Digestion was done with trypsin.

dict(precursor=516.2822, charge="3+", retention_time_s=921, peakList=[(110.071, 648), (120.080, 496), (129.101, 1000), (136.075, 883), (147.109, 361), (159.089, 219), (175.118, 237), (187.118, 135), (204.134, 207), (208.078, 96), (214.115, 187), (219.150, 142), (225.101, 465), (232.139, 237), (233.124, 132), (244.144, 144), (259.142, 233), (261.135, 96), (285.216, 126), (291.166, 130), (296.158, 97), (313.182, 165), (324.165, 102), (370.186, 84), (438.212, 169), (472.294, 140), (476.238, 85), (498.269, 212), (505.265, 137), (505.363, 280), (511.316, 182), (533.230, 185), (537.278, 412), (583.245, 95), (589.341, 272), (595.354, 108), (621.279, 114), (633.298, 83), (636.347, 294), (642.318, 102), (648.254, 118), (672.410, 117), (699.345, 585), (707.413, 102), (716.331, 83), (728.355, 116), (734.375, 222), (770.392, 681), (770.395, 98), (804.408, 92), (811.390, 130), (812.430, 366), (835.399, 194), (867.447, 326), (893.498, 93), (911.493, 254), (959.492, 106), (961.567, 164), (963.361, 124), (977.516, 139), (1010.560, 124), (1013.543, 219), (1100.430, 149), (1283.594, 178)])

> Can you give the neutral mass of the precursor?
The m/z less the proton mass (1.00728), all multiplied by 3, is 1545.825 Da.

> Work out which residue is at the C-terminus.
Residue: lysine (K).

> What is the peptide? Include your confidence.
SHVNVVVIGHVDSGK (prob. 0.99)

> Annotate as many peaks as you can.
204.134 (y2), 291.166 (y3), 505.265 (y5), 642.318 (y6), 699.345 (y7), 812.430 (y8), 911.493 (y9), 1010.560 (y10), 225.101 (b2), 324.165 (b3), 438.212 (b4), 537.278 (b5), 636.347 (b6), 129.101 (y1-H2O), 893.498 (y9-H2O), 110.071 (H immonium)

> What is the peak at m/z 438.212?
What appears at m/z 438.212 is b4, namely the first 4 residues (SHVN), charge 1+.

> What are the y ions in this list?
y2, y3, y5, y6, y7, y8, y9 and y10.

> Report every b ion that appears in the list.
b2, b3, b4, b5 and b6.

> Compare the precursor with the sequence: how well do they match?
That is an error of -1.0 ppm, since the calculated m/z is 516.2827.